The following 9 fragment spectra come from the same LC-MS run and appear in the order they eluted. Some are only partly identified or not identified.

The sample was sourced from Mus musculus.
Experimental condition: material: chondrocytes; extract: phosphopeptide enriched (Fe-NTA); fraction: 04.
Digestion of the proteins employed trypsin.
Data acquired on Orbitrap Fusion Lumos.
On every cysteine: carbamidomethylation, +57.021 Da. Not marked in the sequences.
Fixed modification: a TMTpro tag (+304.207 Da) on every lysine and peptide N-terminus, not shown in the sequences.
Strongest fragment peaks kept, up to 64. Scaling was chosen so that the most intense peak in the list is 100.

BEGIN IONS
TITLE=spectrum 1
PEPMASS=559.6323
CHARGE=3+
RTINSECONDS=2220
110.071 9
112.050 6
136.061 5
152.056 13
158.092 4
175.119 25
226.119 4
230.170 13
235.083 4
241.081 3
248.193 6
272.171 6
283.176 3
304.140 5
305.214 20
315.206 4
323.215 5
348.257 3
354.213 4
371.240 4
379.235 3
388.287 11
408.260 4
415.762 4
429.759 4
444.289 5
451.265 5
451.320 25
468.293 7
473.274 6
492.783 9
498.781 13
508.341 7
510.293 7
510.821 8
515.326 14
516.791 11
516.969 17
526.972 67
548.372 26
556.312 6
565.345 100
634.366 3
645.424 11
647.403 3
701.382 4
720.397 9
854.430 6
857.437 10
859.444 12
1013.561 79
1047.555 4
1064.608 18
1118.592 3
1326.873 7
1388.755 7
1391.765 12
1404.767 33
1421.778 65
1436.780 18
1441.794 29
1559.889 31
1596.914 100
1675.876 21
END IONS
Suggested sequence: RAPQTSS(+79.97)PPPVR 95%
PTMs: phosphorylation on S7 | Order not shown by the fragments: R1-P3, P10-V11
Marked peaks:
565.345  y5
526.972  p-H3PO4^3
175.119  y1
305.214  intact tag
515.326  b2-NH3
468.293  y4
556.312  b8-H3PO4^2
473.274  b6^2
451.265  y4-NH3
354.213  y3-NH3
429.759  b5^2
158.092  y1-NH3
1047.555  y10-H3PO4
371.240  y3
315.206  b3^2
379.235  b4^2
634.366  y6-H3PO4
1118.592  y11-H3PO4
283.176  y5^2

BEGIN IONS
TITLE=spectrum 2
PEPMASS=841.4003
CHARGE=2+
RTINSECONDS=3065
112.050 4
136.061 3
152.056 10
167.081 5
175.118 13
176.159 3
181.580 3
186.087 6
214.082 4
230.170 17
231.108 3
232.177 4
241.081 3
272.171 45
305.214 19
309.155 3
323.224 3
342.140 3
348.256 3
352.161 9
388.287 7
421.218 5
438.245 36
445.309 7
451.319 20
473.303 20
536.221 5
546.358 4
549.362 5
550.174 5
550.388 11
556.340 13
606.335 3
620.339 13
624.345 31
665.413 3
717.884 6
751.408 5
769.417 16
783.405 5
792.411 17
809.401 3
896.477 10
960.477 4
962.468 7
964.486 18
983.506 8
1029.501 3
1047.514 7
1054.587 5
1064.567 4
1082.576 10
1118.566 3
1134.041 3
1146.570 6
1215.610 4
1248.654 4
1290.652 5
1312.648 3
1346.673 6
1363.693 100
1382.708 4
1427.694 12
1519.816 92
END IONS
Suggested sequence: PAM(+15.99)PQDSVPS(+79.97)PR 99%
PTMs: oxidation on M3 and phosphorylation on S10 | Order not shown by the fragments: P1-A2, P4-D6, P9-S10
Marked peaks:
272.171  y2
438.245  y4-H3PO4
624.345  y6-H3PO4
473.303  b2
305.214  intact tag
964.486  y9-H3PO4
792.411  p-H3PO4^2
620.339  b3
175.118  y1
556.340  b3-CH4SO
1082.576  b8-CH4SO
896.477  b6-CH4SO
983.506  b7-CH4SO
1047.514  b7
445.309  a2
1146.570  b8
536.221  y4
960.477  b6
809.401  p-CH4SO^2
1312.648  b10-H3PO4
1029.501  b7-H2O

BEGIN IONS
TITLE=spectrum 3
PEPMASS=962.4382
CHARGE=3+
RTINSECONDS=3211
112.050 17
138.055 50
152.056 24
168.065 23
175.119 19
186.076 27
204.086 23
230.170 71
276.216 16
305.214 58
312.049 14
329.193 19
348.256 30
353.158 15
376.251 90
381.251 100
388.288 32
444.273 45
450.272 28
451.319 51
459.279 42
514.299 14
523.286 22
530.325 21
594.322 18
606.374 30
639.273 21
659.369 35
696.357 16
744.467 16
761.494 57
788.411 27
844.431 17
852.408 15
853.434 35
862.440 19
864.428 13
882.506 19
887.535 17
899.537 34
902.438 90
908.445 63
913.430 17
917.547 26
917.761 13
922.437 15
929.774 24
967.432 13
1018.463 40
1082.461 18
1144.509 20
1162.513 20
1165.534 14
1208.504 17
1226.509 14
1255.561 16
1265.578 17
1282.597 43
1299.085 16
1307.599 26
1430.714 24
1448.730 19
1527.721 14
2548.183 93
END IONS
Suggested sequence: AM(+15.99)AEEDN(+0.98)GSIGEETDS(+79.97)SPGRK 90%
PTMs: oxidation on M2, deamidation on N7 and phosphorylation on S16 | Order not shown by the fragments: G8-S9, I10-S17, P18-R20
Marked peaks:
381.251  y4^2
376.251  b1
305.214  intact tag
761.494  y4
451.319  y1
459.279  y6-H3PO4^2
1018.463  b7-CH4SO
659.369  b4-CH4SO
853.434  y14-H3PO4^2
348.256  a1
788.411  b5-CH4SO
917.547  y6-H3PO4
929.774  p-H3PO4^3
523.286  b2
530.325  b3-CH4SO
1162.513  b9-CH4SO
1448.730  y11-H3PO4
1082.461  b7
594.322  b3
1208.504  b9-H2O
744.467  y4-NH3
696.357  y10-H3PO4^2
852.408  b5
1226.509  b9
967.432  b6

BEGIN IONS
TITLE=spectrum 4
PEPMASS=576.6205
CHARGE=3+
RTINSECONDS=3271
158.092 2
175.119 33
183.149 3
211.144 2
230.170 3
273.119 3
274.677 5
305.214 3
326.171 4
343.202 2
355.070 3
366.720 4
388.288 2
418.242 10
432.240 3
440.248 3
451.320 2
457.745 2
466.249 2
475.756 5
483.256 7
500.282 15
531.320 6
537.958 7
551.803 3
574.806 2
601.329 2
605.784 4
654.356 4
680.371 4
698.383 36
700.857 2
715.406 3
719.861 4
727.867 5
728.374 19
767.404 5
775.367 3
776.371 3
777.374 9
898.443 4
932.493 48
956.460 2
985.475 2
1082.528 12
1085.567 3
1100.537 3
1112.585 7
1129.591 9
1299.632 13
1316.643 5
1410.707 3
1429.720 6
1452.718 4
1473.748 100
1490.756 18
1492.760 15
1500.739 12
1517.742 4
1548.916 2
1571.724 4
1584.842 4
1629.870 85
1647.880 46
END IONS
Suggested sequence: SRPSMS(+79.97)PTPLDR 99%
PTMs: phosphorylation on S6 | Order not shown by the fragments: S1-R2, P3-S4, P9-L10
Marked peaks:
932.493  b6-H3PO4
698.383  y6
175.119  y1
500.282  y4
1082.528  y10-H3PO4
777.374  b11^2
483.256  y4-NH3
531.320  b2-NH3
767.404  y7-H3PO4
274.677  b2^2
680.371  y6-H2O
605.784  b8-H2O^2
719.861  b10^2
326.171  internal PLD
366.720  b4^2
898.443  y8-H3PO4
432.240  b5^2
715.406  b4-NH3
273.119  y2-NH3
305.214  intact tag
601.329  y5
158.092  y1-NH3
985.475  y9-H3PO4

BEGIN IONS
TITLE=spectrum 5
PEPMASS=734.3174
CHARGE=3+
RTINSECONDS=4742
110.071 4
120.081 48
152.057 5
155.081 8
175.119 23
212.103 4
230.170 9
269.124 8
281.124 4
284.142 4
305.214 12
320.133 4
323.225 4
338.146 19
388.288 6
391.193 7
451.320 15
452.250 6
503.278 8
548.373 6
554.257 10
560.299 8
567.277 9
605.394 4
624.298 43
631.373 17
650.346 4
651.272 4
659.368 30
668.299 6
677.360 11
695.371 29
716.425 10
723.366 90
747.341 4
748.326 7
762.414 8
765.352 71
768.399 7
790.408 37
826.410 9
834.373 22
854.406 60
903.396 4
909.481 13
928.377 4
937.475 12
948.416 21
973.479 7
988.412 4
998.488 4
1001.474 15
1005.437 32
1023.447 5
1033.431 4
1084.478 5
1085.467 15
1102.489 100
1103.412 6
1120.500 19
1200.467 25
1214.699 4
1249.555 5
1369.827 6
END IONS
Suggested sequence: M(+15.99)N(+0.98)GVMFPGNS(+79.97)PNYTDR 90%
PTMs: oxidation on M1, deamidation on N2 and phosphorylation on S10 | Order not shown by the fragments: G8-S10, T14-D15
Marked peaks:
1102.489  y10-H3PO4
723.366  b4
765.352  y6
854.406  b5
120.081  immonium F
624.298  b3
790.408  b5-CH4SO
1005.437  y9-H3PO4
659.368  b4-CH4SO
695.371  a4
1200.467  y10
175.119  y1
834.373  y7-H3PO4
948.416  y8-H3PO4
1001.474  b6
937.475  b6-CH4SO
305.214  intact tag
554.257  y4
826.410  a5
567.277  b2
503.278  b2-CH4SO
560.299  b3-CH4SO
269.124  internal PGN
155.081  internal PG
973.479  a6
391.193  y3
748.326  y6-NH3
452.250  b1
668.299  y5
1103.412  y9
1249.555  y11-H3PO4
212.103  internal PN
747.341  y6-H2O
651.272  y5-NH3

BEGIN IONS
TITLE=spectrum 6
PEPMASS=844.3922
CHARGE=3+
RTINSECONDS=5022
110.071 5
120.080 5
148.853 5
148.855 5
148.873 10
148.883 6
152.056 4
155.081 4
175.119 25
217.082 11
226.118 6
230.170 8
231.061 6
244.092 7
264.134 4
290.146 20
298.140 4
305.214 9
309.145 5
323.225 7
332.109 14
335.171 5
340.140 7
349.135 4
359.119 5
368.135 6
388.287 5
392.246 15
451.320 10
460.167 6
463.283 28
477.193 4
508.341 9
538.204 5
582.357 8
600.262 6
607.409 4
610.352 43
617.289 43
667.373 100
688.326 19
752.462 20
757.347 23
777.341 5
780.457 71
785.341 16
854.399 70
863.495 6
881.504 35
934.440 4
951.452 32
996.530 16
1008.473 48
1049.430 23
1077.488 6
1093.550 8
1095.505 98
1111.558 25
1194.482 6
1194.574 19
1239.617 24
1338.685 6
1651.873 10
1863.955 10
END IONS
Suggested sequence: SAFGLTDDQVSGPPS(+79.97)APTEDR 99%
PTMs: phosphorylation on S15 | Order not shown by the fragments: S11-G12, P13-S15, P17-E19
Marked peaks:
667.373  b4
1095.505  y11-H3PO4
780.457  b5
854.399  y8-H3PO4
1008.473  y10-H3PO4
610.352  b3
617.289  y5
881.504  b6
951.452  y9-H3PO4
463.283  b2
175.119  y1
1111.558  b8
1239.617  b9
1049.430  y9
757.347  y7-H3PO4
290.146  y2
752.462  a5
1194.574  y12-H3PO4
688.326  y6
996.530  b7
392.246  b1
332.109  internal TDD
217.082  internal TD
305.214  intact tag
582.357  a3
1093.550  b8-H2O
244.092  internal DQ
863.495  b6-H2O
231.061  internal DD
600.262  y5-NH3
1338.685  b10
460.167  internal TDDQ
120.080  immonium F
359.119  internal DDQ
309.145  y5^2
155.081  internal GP

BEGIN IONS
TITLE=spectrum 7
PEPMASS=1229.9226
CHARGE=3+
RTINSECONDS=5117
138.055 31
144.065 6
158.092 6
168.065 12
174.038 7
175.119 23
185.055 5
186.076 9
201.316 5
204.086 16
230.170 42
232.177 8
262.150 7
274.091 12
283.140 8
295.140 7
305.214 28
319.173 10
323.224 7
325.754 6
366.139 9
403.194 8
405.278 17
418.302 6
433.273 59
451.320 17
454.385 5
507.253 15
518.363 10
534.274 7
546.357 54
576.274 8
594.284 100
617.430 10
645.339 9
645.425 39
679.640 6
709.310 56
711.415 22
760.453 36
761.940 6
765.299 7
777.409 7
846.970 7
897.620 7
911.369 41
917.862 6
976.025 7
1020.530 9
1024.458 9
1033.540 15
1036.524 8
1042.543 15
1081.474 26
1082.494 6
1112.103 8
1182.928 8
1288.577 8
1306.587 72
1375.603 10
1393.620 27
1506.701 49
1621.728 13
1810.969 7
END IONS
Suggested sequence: QLVN(+0.98)NKDT(+79.97)TSFEDISPQGISDDSSTGSR 90%
PTMs: deamidation on N4 and phosphorylation on T8 | Order not shown by the fragments: N5-D7, T8-E12, P16-Q17, S20-D21, S24-T25
Marked peaks:
594.284  y6
1306.587  y13
433.273  b1
709.310  y7
546.357  b2
1506.701  y15
911.369  y9
645.425  b3
760.453  b4
305.214  intact tag
1393.620  y14
1081.474  y11
175.119  y1
711.415  b7^2
405.278  a1
1042.543  b13-H3PO4^2
507.253  y5
1621.728  y16
518.363  a2
319.173  y3
1375.603  y14-H2O
617.430  a3
1024.458  y10
403.194  y4-NH3
576.274  y6-H2O
283.140  internal PQG
1288.577  y13-H2O
777.409  internal N(+0.98)NKD
262.150  y2
846.970  b10-H3PO4^2
158.092  y1-NH3

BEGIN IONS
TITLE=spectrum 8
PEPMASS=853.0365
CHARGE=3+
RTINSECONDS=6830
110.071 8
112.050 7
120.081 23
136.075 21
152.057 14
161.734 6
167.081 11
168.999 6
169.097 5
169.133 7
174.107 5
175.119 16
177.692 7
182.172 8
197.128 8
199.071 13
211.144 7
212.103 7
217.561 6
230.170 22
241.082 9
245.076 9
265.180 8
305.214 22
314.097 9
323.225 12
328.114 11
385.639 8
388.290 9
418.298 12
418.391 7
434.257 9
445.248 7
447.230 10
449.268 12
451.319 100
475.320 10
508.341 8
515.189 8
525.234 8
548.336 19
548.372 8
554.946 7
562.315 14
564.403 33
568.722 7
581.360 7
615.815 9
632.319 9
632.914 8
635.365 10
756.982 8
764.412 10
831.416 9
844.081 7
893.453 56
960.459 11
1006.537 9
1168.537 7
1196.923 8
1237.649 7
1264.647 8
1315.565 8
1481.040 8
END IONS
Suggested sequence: GSVSEEIQEY(+79.97)LITDEEEDS with an M+1 precursor 30%; else GSVSEEIQ(+0.98)EY(+79.97)LITDEEEDS 20%; else GSVSEEIQEYLIT(+79.97)DEEEDS with an M+1 precursor 5%
Marked peaks, taking the likeliest candidate:
893.453  b6
305.214  intact tag
136.075  immonium Y
548.336  b3
449.268  b2
635.365  b4
764.412  b5
1006.537  b7

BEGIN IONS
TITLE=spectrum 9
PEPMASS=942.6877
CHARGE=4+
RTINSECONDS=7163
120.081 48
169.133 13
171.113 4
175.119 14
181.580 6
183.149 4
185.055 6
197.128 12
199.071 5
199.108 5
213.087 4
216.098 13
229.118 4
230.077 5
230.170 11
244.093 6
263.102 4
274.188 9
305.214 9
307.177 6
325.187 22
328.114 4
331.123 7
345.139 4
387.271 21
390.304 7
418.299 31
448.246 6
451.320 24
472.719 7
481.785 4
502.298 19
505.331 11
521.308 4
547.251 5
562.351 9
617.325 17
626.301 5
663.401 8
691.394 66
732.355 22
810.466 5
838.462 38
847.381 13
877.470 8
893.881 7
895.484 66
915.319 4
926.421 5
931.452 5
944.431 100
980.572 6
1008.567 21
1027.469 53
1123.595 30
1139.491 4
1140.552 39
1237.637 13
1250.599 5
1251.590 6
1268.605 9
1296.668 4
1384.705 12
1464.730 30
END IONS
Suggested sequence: ISGEFGLDNFDSQFTNEPVQLT(+79.97)PDDDDIVR 99%
PTMs: phosphorylation on T22 | Order not shown by the fragments: D11-T22
Marked peaks:
944.431  y8
895.484  b6
691.394  b4
120.081  immonium F
1140.552  y10-H3PO4
838.462  b5
418.299  b1
1123.595  b8
1464.730  y13-H3PO4
325.187  internal PVQ
732.355  y6
387.271  y3
1008.567  b7
502.298  y4
617.325  y5
175.119  y1
847.381  y7
169.133  internal PV-CO
1237.637  b9
216.098  internal SQ
1384.705  b10
197.128  internal PV
505.331  b2
562.351  b3
305.214  intact tag
274.188  y2
1268.605  y11-H3PO4
877.470  b6-H2O
663.401  a4
472.719  y8^2
331.123  internal DSQ
390.304  a1
244.093  internal NE
980.572  a7
230.077  internal DN
810.466  a5
926.421  y8-H2O
263.102  internal FD
171.113  internal GL
328.114  internal PDD
213.087  internal PD
229.118  internal LD
345.139  internal TNE